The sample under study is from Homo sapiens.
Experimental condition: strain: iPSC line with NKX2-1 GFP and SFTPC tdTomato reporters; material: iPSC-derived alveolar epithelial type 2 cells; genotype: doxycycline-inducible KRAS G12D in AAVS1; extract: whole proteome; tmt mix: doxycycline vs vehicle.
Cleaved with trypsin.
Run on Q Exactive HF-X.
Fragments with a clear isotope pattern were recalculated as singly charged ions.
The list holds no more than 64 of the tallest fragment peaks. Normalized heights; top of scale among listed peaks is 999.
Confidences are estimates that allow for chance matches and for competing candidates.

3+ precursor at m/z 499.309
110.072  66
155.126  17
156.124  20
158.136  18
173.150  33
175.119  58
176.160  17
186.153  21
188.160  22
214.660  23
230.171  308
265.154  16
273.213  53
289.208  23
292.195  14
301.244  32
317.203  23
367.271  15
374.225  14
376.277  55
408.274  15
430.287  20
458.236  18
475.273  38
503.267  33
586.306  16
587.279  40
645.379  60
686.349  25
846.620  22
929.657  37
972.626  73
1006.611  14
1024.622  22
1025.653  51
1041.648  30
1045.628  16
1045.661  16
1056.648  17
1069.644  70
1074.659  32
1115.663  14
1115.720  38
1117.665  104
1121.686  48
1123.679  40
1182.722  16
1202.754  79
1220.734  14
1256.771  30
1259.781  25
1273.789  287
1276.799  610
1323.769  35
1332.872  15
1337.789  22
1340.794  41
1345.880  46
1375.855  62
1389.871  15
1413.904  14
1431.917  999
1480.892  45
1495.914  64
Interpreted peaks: {"whole tag": 230.171, "a1": 289.208, "b1": 317.203, "y2^2+": 367.271, "b2": 374.225, "y1": 376.277, "a3": 475.273, "b3": 503.267, "b4-64": 586.306, "y3": 846.620, "y4-64": 929.657, "b6-64": 1056.648, "y6-64": 1115.720, "prec": 1495.914}
Top candidate: (tmt)-SGEM(ox)IK(tmt)K(tmt)
Estimated confidence: 0.90
Chemical formula: C57[13C]12H121N12[15N]3O18S
Theoretical neutral mass: 1494.9048 Da
Matched intensity: 17%
Bond coverage: 6 of 6
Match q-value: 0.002
Protein: Far upstream element-binding protein 2 (KHSRP, Q92945)
Position in protein: 341-347
Observed mass: 1494.905 Da
Order not shown by the fragments: none